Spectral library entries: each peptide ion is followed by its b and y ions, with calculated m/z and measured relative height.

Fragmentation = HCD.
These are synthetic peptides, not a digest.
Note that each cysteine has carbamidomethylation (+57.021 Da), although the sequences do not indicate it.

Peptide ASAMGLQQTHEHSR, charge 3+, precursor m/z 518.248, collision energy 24
159.076[13] b2, 230.114[6] b3
333.159[3] y5^2+, 361.154[3] b4
399.210[2] y3, 418.175[1] b5
447.712[2] y7^2+, 511.742[8] y8^2+
513.245[2] b10^2+, 528.253[2] y4
568.284[11] y9^2+, 596.794[100] y10^2+
662.315[59] y11^2+, 665.311[2] y5
697.833[66] y12^2+, 741.349[17] y13^2+
766.359[1] y6

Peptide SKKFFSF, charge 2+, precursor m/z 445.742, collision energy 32
166.086[100] y1, 216.134[13] b2
253.118[59] y2, 344.229[6] b3
363.203[17] b6^2+, 491.298[6] b4
547.255[7] y4, 638.366[11] b5
675.350[9] y5, 725.398[13] b6

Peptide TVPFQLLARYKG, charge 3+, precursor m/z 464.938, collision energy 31
201.123[47] b2, 204.134[8] y2
262.153[4] y4^2+, 367.198[4] y3
410.756[5] y7^2+, 474.785[16] y8^2+
523.299[13] y4, 548.319[43] y9^2+
594.336[54] y5, 595.340[16] b10^2+
596.846[85] y10^2+, 707.420[76] y6
820.504[100] y7, 948.562[91] y8
1095.631[41] y9

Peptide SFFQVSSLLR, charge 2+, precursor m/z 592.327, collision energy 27
175.119[9] y1, 235.108[59] b2
288.203[12] y2, 382.176[18] b3
401.287[9] y3, 401.743[6] y7^2+
475.277[47] y8^2+, 488.319[21] y4
510.235[17] b4, 548.811[2] y9^2+
575.351[100] y5, 609.303[11] b5
674.420[96] y6, 696.335[2] b6
802.478[69] y7, 949.547[67] y8

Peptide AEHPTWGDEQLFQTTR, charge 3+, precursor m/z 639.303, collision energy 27
175.119[4] y1, 201.087[2] b2
253.140[2] y4^2+, 276.167[6] y2
326.674[12] y5^2+, 338.146[9] b3
377.214[24] y3, 383.216[3] y6^2+
447.246[2] y7^2+, 447.691[8] b8^2+
505.273[47] y4, 512.212[18] b9^2+
536.246[5] b5, 576.241[18] b10^2+
632.783[7] b11^2+, 652.341[100] y5
706.318[1] b12^2+, 722.326[7] b6
765.425[38] y6, 779.347[6] b7
893.484[9] y7, 894.374[17] b8
1023.417[13] b9, 1151.475[24] b10
1264.559[7] b11

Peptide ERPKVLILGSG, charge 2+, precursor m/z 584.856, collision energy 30
163.071[32] y2, 220.093[22] y3
286.151[27] b2, 333.177[34] y4
362.229[15] b6^2+, 418.771[49] b7^2+
446.261[6] y5, 475.313[32] b8^2+
503.824[14] b9^2+, 520.335[14] y10^2+
547.340[16] b10^2+, 559.345[5] y6
610.367[17] b5, 723.451[43] b6
836.535[100] b7, 883.561[10] y9
949.619[24] b8, 1006.641[12] b9

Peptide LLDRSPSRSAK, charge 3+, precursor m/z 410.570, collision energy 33
147.113[5] y1, 227.175[1] b2
305.182[2] y3, 444.754[19] y8^2+
463.264[4] b8^2+, 502.268[40] y9^2+
506.780[3] b9^2+, 542.299[3] b10^2+
548.315[3] y5, 558.810[100] y10^2+
645.368[7] y6, 732.400[6] y7

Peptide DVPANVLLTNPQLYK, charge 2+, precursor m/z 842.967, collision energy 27
147.113[5] y1, 215.103[4] b2
310.176[12] y2, 312.155[4] b3
383.193[4] b4, 423.260[5] y3
497.235[6] b5, 596.304[16] b6
648.372[25] y5, 709.388[7] b7
735.919[100] y13^2+, 762.414[23] y6
785.454[2] y14^2+, 822.472[3] b8
863.462[52] y7, 923.520[2] b9
976.546[60] y8, 1037.563[2] b10
1089.630[88] y9, 1188.699[16] y10
1302.742[20] y11, 1373.779[8] y12
1470.832[9] y13

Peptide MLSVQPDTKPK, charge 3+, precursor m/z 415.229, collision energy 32
147.113[12] y1, 237.158[5] y4^2+
244.166[61] y2, 245.132[32] b2
332.164[17] b3, 343.198[20] y6^2+
372.261[11] y3, 431.232[4] b4
473.308[39] y4, 500.277[2] y9^2+
556.819[1] y10^2+, 588.335[18] y5
685.388[100] y6, 813.446[5] y7
912.515[2] y8, 999.547[2] y9

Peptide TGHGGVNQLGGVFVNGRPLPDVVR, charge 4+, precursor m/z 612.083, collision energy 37
175.119[19] y1, 274.187[2] y2
296.135[6] b3, 312.148[14] b7^2+
353.157[3] b4, 373.256[33] y3
376.178[9] b8^2+, 410.178[4] b5
504.801[3] y9^2+, 509.247[16] b6
561.823[11] y10^2+, 585.336[5] y5
611.357[13] y11^2+, 623.290[16] b7
684.891[30] y12^2+, 734.425[3] y13^2+
751.348[26] b8, 762.936[19] y14^2+
791.447[100] y15^2+, 795.472[17] y7
847.989[11] y16^2+, 978.475[2] b11

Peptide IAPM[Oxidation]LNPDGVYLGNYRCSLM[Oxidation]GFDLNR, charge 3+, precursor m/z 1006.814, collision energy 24
185.128[8] b2, 402.246[8] y3
429.217[8] b4, 542.301[8] b5
656.344[17] b6, 859.891[8] y14^2+
997.964[12] y16^2+, 1076.009[21] y18^2+
1182.049[100] y20^2+, 1239.070[33] y21^2+
1295.613[21] y22^2+, 1417.657[8] y24^2+

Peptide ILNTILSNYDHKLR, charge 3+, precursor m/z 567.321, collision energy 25
175.119[2] y1, 227.175[23] b2
288.203[1] y2, 341.218[4] b3
442.266[5] b4, 473.249[3] y7^2+
516.765[8] y8^2+, 553.357[3] y4
555.350[2] b5, 573.307[27] y9^2+
629.849[16] y10^2+, 680.373[21] y11^2+
737.394[100] y12^2+, 793.936[19] y13^2+
945.490[4] y7, 1032.522[3] y8
1145.606[3] y9

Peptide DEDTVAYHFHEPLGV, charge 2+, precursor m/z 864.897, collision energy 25
175.108[2] y2, 245.077[10] b2
288.192[6] y3, 360.104[11] b3
385.245[100] y4, 461.151[28] b4
514.287[13] y5, 560.220[10] b5
585.291[5] y10^2+, 608.257[3] b10^2+
631.257[14] b6, 634.825[5] y11^2+
651.346[9] y6, 672.778[32] b11^2+
685.349[19] y12^2+, 721.305[34] b12^2+
742.862[15] y13^2+, 777.847[73] b13^2+
794.320[6] b7, 798.414[14] y7
806.357[40] b14^2+, 807.383[8] y14^2+
931.379[12] b8, 935.473[25] y8
1078.448[10] b9, 1098.537[23] y9
1169.574[39] y10, 1215.506[16] b10
1268.642[8] y11, 1344.549[57] b11
1369.690[2] y12, 1484.717[2] y13